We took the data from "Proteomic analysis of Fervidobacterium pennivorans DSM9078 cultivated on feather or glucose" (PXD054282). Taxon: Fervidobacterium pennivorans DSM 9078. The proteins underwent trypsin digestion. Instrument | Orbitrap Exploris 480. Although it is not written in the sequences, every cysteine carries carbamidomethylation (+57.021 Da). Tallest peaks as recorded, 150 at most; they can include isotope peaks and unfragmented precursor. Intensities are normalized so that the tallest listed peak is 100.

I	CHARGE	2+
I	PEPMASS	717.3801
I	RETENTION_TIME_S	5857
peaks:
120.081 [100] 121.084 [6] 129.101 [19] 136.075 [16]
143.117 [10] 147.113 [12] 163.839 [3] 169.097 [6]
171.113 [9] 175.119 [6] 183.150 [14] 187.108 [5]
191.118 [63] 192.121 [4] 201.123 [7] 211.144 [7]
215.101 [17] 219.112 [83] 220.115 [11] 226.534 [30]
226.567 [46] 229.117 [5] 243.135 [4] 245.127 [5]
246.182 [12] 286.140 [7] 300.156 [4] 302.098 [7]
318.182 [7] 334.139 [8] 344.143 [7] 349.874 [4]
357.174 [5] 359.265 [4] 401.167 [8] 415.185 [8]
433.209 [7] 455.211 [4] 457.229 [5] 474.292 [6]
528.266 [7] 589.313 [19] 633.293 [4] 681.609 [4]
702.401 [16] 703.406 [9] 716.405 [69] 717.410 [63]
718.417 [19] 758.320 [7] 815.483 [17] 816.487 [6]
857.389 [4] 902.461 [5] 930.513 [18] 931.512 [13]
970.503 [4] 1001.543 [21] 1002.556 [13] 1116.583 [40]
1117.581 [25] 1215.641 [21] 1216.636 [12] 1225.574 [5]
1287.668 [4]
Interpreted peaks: 147.113 [y1 +K], 246.182 [y2 +V], 359.265 [y3 +I], 474.292 [y4 +D], 589.313 [y5 +D], 702.401 [y6 +I], 815.483 [y7 +L], 930.513 [y8 +D], 1001.543 [y9 +A], 1116.583 [y10 +D], 1215.641 [y11 +V], 219.112 [b2 +FA], 318.182 [b3 +V], 433.209 [b4 +D], 1287.668 [b12], 129.101 [y1-18], 191.118 [a2], 143.117 [int. AV-28], 171.113 [int. AV], 187.108 [int. VD-28], 201.123 [int. DL-28], 215.101 [int. VD], 229.117 [int. DL], 286.140 [int. AVD], 300.156 [int. ADL], 302.098 [int. DAD], 344.143 [int. IDD], 357.174 [int. AVDA], 401.167 [int. VDAD], 415.185 [int. DADL], 457.229 [int. DLID], 120.081 [imm F], 121.084 [imm F isotope], 192.121 [a2 isotope], 220.115 [b2 isotope], 703.406 [y6 isotope], 816.487 [y7 isotope], 931.512 [y8 isotope], 1117.581 [y10 isotope], 1216.636 [y11 isotope]
Best match: FAVDADLIDDIVK
Assignment confidence: confident
Theoretical neutral mass: 1432.7450 Da | Error: +0.5 ppm | Matched intensity: 65% | Backbone bonds with an ion: 11 of 12 | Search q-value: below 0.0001 | Organism: Fervidobacterium pennivorans | Observed mass: 1432.746 Da | Specificity: one end was not made by the enzyme